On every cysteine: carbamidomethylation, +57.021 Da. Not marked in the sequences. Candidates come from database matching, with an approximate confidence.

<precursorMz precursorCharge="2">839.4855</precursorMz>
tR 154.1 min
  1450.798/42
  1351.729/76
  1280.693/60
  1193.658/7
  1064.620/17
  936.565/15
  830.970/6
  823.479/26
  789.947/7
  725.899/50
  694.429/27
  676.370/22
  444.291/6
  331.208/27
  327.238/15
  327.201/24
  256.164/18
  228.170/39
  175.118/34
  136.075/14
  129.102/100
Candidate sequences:
1. VKVASEQLEHLLGVR, 0.95
PTMs: none
Calculated monoisotopic mass: 1676.9574 Da
Error: -0.5 ppm
Backbone bonds with an ion: 12 of 14
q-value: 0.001
Source protein: Lon protease (lon-II, Q88KI8)
Position in protein: 563-577
Taxon: Pseudomonas putida
Precursor neutral mass: 1676.956 Da
Order taken from the database: H10-L11, G13-V14
Assigned peaks:
175.118 y1
331.208 y3
444.291 y4
694.429 y6
823.479 y7
936.565 y8
1064.620 y9
1193.658 y10
1280.693 y11
1351.729 y12
676.370 y12(2+)
1450.798 y13
725.899 y13(2+)
789.947 y14(2+)
228.170 b2
327.238 b3
830.970 p-NH3(2+)

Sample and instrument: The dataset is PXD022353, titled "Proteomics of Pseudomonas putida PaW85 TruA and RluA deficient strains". The sample under study is from Pseudomonas putida KT2440. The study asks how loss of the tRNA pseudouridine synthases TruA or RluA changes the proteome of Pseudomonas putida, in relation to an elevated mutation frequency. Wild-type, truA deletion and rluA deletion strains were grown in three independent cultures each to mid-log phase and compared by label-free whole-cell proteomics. Sample details: strain: PaW85 (KT2440 isogenic); material: whole cells; genotype: rluA deletion; medium: M9 glucose + casamino acids; time: mid-log phase. Enzyme: trypsin. Tandem mass spectra were obtained on LTQ Orbitrap XL.